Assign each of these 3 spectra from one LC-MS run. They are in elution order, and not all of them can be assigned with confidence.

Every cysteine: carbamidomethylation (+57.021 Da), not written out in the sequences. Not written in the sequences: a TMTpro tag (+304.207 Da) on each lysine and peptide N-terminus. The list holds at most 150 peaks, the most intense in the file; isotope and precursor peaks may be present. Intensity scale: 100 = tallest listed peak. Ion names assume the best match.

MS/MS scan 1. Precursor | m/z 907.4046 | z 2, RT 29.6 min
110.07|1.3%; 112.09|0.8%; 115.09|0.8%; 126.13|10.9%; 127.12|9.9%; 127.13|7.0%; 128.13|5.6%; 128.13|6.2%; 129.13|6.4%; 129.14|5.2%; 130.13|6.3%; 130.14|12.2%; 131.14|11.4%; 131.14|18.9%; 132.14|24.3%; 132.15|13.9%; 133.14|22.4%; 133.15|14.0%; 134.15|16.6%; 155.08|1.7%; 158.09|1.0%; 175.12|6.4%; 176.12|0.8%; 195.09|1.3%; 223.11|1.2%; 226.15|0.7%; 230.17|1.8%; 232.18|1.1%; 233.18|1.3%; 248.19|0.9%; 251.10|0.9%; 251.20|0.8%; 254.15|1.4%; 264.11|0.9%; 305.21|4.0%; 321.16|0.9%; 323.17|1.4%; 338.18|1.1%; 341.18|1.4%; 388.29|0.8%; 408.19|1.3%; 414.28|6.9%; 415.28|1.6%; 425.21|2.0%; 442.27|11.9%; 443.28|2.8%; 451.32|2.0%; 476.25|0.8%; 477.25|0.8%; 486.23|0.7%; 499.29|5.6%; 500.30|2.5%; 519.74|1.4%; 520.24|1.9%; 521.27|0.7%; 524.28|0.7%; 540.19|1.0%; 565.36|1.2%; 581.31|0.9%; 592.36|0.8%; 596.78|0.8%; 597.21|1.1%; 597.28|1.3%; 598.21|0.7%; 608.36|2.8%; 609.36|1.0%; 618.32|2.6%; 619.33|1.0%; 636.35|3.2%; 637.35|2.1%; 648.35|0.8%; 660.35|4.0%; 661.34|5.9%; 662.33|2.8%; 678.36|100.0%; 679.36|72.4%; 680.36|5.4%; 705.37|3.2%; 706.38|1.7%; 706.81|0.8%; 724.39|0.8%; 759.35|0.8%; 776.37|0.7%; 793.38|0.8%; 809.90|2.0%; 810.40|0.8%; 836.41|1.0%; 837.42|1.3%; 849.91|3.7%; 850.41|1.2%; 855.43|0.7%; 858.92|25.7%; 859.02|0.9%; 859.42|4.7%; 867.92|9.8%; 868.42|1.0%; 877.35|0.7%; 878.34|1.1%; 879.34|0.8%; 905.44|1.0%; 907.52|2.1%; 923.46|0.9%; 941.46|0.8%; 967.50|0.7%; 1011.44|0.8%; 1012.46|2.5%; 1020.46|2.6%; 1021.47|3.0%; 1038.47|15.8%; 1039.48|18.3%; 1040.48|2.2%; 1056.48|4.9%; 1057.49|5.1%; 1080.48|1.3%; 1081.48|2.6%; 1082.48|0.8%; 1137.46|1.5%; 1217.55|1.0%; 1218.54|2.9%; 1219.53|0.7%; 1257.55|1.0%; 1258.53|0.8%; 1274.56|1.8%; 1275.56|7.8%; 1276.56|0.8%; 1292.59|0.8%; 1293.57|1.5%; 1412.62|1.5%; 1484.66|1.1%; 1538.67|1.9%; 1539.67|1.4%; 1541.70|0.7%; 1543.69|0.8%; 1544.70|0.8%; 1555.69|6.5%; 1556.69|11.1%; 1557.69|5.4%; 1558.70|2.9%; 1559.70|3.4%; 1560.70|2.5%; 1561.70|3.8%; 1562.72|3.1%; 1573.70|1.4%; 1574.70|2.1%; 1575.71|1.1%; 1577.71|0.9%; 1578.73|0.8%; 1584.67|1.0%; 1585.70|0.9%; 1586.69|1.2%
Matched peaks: 175.12 = y1; 338.18 = y2; 425.21 = y3; 524.28 = y4; 581.31 = y5; 678.36 = y6; 793.38 = y7; 442.27 = b1; 499.29 = b2; 636.35 = b3; 158.09 = y1-NH3; 321.16 = y2-NH3; 408.19 = y3-NH3; 660.35 = y6-H2O; 1080.48 = y10-H3PO4; 1217.55 = y11-H3PO4; 1274.56 = y12-H3PO4; 705.37 = b4-H3PO4; 836.41 = b5-H3PO4; 923.46 = b6-H3PO4; 1038.47 = b7-H3PO4; 519.74 = b7-H3PO4++; 596.78 = b9-H3PO4++; 1541.70 = b12-H3PO4; 414.28 = a1; 608.36 = a3; 155.08 = int(PG); 195.09 = int(GH); 223.11 = int(SY-CO); 251.10 = int(SY); 254.15 = int(PGV); 341.18 = int(PGVS); 110.07 = imm(H); 112.09 = imm(R-NH3); 305.21 = intact tag; 126.13 = reporter; 127.12 = reporter; 127.13 = reporter; 128.13 = reporter; 128.13 = reporter; 129.13 = reporter; 129.14 = reporter; 130.13 = reporter; 130.14 = reporter; 131.14 = reporter; 131.14 = reporter; 132.14 = reporter; 132.15 = reporter; 133.14 = reporter; 133.15 = reporter; 134.15 = reporter; 176.12 = y1 iso1; 415.28 = a1 iso1; 443.28 = b1 iso1; 500.30 = b2 iso1; 609.36 = a3 iso1; 637.35 = b3 iso1; 679.36 = y6 iso1; 680.36 = y6 iso2; 706.38 = b4-H3PO4 iso1; 1039.48 = b7-H3PO4 iso1; 1040.48 = b7-H3PO4 iso2
Best hit: HGHS(+79.97)MSDPGVSYR, 80% / HGHSMS(+79.97)DPGVSYR, 20%
The doubt is over which residue is modified.

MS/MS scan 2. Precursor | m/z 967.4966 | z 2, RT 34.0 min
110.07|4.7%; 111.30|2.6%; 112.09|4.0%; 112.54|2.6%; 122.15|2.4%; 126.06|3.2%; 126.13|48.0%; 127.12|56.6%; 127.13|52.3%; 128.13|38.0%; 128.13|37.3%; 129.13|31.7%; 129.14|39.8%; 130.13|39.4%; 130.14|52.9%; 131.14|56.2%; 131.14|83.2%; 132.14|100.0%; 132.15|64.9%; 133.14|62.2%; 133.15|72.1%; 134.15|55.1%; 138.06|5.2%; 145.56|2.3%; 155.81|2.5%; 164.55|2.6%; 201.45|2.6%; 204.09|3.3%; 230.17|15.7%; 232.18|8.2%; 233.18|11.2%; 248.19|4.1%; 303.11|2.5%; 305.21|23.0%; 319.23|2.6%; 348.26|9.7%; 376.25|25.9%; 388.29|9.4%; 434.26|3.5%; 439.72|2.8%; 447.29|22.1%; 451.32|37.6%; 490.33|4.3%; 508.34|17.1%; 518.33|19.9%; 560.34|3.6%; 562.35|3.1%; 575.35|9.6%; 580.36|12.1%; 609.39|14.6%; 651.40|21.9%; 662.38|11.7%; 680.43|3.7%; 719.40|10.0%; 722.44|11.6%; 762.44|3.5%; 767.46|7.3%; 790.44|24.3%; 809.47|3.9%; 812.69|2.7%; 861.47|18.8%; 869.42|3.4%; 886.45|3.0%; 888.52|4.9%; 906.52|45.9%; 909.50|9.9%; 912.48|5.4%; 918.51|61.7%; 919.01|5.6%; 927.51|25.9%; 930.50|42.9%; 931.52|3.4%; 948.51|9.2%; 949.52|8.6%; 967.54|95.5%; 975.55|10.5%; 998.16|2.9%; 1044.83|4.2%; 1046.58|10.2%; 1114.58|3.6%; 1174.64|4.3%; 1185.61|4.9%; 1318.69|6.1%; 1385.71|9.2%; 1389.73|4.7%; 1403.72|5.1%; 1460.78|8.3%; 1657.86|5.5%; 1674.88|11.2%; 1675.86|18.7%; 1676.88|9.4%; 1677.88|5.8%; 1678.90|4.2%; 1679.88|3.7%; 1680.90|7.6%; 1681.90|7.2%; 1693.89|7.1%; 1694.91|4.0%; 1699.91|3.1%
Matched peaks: 451.32 = y1; 580.36 = y2; 651.40 = y3; 722.44 = y4; 809.47 = y5; 906.52 = y6; 376.25 = b1; 447.29 = b2; 518.33 = b3; 575.35 = b4; 662.38 = b5; 719.40 = b6; 790.44 = b7; 861.47 = b8; 562.35 = y2-H2O; 888.52 = y6-H2O; 975.55 = y7-H3PO4; 1046.58 = y8-H3PO4; 1174.64 = y10-H3PO4; 1318.69 = y12-H3PO4; 1389.73 = y13-H3PO4; 1460.78 = y14-H3PO4; 930.50 = b9-H3PO4; 1114.58 = b11-H3PO4; 1185.61 = b12-H3PO4; 1385.71 = b14-H3PO4; 348.26 = a1; 490.33 = a3; 762.44 = a7; 918.51 = parent-H3PO4++; 305.21 = intact tag; 126.13 = reporter; 127.12 = reporter; 127.13 = reporter; 128.13 = reporter; 128.13 = reporter; 129.13 = reporter; 129.14 = reporter; 130.13 = reporter; 130.14 = reporter; 131.14 = reporter; 131.14 = reporter; 132.14 = reporter; 132.15 = reporter; 133.14 = reporter; 133.15 = reporter; 134.15 = reporter; 919.01 = parent-H3PO4++ iso1
Best hit: AAAGSGAAS(+79.97)PSAAEK, 98%
Molecular formula: C66[13C]14H135N18[15N]4O30P; Theoretical neutral mass: 1932.9803 Da; Error: -0.9 ppm; Cleavages seen: 14 of 14; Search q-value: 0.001; Cleavage: one end was not made by the enzyme

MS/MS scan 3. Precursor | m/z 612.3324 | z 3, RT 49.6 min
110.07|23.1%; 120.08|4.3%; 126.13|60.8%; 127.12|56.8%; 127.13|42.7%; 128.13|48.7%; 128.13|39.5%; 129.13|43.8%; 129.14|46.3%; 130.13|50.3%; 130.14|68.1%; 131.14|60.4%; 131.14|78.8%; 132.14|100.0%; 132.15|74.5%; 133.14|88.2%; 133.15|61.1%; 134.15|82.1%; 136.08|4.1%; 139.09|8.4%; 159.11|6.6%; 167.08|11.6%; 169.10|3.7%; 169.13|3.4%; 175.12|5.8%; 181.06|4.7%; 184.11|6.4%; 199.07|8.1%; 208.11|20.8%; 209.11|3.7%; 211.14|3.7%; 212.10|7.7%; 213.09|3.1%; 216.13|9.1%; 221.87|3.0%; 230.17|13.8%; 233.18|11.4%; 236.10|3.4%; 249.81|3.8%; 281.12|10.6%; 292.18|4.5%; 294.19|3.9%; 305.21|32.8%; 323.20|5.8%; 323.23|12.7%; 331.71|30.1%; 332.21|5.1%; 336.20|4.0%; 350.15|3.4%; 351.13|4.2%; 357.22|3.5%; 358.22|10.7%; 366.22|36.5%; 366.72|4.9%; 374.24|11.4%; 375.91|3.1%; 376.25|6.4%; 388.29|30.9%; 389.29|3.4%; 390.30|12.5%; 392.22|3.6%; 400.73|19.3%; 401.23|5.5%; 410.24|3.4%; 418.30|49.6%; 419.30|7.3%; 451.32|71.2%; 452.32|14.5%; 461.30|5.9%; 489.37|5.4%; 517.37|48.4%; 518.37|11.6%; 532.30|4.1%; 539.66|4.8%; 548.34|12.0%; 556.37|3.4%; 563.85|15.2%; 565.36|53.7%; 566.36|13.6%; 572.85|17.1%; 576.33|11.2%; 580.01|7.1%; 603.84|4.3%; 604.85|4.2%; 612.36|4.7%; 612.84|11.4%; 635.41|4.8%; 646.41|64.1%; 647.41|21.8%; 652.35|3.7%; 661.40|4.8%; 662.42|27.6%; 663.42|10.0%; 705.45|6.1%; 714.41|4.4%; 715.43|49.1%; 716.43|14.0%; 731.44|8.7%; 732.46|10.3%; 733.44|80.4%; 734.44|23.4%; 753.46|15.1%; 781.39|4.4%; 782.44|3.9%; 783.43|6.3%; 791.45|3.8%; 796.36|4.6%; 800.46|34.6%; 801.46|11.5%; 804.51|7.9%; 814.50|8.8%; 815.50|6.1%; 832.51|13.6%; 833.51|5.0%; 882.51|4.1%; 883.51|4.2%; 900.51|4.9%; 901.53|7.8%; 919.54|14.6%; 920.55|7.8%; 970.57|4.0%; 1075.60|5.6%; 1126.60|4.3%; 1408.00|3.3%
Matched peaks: 451.32 = y1; 565.36 = y2; 662.42 = y3; 331.71 = y3++; 418.30 = b1; 517.37 = b2; 646.41 = b3; 733.44 = b4; 832.51 = b5; 919.54 = b6; 548.34 = y2-NH3; 323.20 = y3-NH3++; 731.44 = y4-H3PO4; 366.22 = y4-H3PO4++; 715.43 = b4-H2O; 814.50 = b5-H2O; 901.53 = b6-H2O; 1075.60 = b8-H3PO4; 390.30 = a1; 489.37 = a2; 705.45 = a4; 804.51 = a5; 184.11 = int(PN-CO); 212.10 = int(PN); 305.21 = intact tag; 126.13 = reporter; 127.12 = reporter; 127.13 = reporter; 128.13 = reporter; 128.13 = reporter; 129.13 = reporter; 129.14 = reporter; 130.13 = reporter; 130.14 = reporter; 131.14 = reporter; 131.14 = reporter; 132.14 = reporter; 132.15 = reporter; 133.14 = reporter; 133.15 = reporter; 134.15 = reporter; 332.21 = y3++ iso1; 366.72 = y4-H3PO4++ iso1; 419.30 = b1 iso1; 452.32 = y1 iso1; 518.37 = b2 iso1; 566.36 = y2 iso1; 647.41 = b3 iso1; 663.42 = y3 iso1; 716.43 = b4-H2O iso1; 734.44 = b4 iso1; 815.50 = b5-H2O iso1; 833.51 = b5 iso1; 920.55 = b6 iso1
Best hit: LVESVSSS(+79.97)PNK, 90% / LVESVSS(+79.97)SPNK, 5%
The doubt is over which residue is modified.
Molecular formula: C64[13C]14H134N15[15N]4O28P; Theoretical neutral mass: 1833.9734 Da; Error: +1.1 ppm; Cleavages seen: 9 of 10; Cleavage: one end was not made by the enzyme

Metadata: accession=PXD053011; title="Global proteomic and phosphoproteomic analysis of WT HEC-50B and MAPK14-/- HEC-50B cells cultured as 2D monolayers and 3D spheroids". Taxonomy: Homo sapiens. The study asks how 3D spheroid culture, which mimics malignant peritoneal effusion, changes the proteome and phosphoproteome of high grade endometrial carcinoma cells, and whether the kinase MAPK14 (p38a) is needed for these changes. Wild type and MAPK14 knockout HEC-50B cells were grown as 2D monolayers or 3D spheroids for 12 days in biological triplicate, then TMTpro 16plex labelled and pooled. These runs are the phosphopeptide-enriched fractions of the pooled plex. Recorded for this sample: strain: HEC-50B; material: cells; time: 12 days culture; extract: phosphopeptides (Fe-NTA enrichment); mixed conditions: wild type and MAPK14 knockout, 2D monolayer and 3D spheroid; fraction: 1. Proteins were proteolysed with trypsin. Measured on Orbitrap Exploris 480 (HCD).